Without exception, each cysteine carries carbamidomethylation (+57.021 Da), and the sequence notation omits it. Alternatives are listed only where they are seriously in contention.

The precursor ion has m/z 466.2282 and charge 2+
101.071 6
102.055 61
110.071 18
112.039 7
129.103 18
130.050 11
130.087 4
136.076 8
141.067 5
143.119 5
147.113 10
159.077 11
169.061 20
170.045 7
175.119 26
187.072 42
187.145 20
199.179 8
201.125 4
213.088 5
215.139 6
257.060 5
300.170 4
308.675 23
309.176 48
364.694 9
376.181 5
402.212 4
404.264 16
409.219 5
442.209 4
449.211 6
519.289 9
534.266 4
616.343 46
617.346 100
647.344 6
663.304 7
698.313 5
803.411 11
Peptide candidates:
  [+42.0106]-SGEPDTKR	secure, 99%
Modifications: acetylation on the N-terminus
Formula: C37H62N12O16
Theoretical neutral mass: 930.4407 Da
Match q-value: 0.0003
From protein: Transaldolase (Q1HPK3)
Stretches of unproven order: T6-K7
Peaks accounted for:
y(1) 175.119
y(3) 404.264
y(4) 519.289
y(5) 616.343
y(5)++ 308.675
b(1) 130.050
b(2) 187.072
b(2)-H2O 169.061
a(1) 102.055
a(2) 159.077
internal-PD 213.088

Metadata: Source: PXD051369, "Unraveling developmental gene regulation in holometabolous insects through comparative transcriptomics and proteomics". Taxonomy: Bombyx mori. Recorded for this sample: material: whole animal; time: pupa, day 3 post-pupation; stage: pupa. Protease: trypsin. Setup: Orbitrap Exploris 480, HCD.